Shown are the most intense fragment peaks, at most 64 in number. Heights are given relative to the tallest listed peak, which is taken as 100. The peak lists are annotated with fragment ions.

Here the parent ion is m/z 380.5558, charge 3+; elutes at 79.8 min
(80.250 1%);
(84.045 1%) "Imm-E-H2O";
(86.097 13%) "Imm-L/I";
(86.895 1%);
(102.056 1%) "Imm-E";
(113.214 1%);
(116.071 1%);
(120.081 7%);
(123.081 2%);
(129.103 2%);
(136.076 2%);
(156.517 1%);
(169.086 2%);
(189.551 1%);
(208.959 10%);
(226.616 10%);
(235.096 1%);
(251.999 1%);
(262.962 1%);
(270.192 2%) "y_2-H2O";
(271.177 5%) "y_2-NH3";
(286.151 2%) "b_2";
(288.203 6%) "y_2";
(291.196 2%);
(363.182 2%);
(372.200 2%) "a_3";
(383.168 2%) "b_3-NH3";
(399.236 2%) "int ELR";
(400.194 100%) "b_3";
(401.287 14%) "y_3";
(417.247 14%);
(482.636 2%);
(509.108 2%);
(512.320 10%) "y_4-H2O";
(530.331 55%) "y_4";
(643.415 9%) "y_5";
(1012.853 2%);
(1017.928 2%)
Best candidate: RENPLELRL
Match confidence: high
Mods: none; Chemical formula: C49H86N16O15; Monoisotopic mass: 1138.6459 Da; Mass error: -0.3 ppm; Protein's organism: Homo sapiens

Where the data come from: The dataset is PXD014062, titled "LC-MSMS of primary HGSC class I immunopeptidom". The biological material was derived from Homo sapiens. The sample: material: ovarian tumor tissue; clinical group: high-grade serous ovarian carcinoma; extract: MHC class I immunoprecipitated peptides (W6/32). Sample preparation did not include digestion with a protease. Mass spectrometer used: Q Exactive HF.